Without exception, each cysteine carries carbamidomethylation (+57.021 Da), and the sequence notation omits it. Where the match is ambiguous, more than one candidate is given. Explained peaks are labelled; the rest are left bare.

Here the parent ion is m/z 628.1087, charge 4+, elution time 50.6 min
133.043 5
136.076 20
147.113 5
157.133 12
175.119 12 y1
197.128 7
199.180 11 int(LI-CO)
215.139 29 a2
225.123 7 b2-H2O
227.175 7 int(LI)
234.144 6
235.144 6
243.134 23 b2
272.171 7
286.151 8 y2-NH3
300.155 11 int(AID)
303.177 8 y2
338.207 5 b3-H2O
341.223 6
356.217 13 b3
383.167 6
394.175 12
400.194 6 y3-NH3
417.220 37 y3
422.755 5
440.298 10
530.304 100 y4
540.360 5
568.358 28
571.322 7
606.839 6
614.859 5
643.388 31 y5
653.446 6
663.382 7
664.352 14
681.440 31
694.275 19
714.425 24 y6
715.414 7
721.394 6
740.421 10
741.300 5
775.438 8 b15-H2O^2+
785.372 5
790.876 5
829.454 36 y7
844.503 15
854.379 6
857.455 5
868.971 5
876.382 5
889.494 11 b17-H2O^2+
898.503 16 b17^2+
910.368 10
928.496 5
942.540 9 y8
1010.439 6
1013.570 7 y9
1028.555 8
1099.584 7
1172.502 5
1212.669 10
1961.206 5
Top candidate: ELIIGDRQTGKTALAIDAIINQR - secure, 99%
Monoisotopic mass: 2508.4024 Da; Mass error: +1.3 ppm; Backbone bonds with an ion: 11 of 22; From protein: ATP synthase subunit alpha (atpA, P0ABB2); Location: 165-187; Protein's organism: Escherichia coli; Precursor neutral mass: 2508.406 Da; Order not fixed by the main ion series: E1-L2, I4-L14

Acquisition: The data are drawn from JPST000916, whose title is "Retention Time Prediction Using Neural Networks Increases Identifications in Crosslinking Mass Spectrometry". Taxonomy: Escherichia coli. Experimental condition: material: Fanconi anaemia monoubiquitin ligase complex; extract: SCX fractionation; fraction: SCX 17. Digest: trypsin. Mass spectrometer: Q Exactive.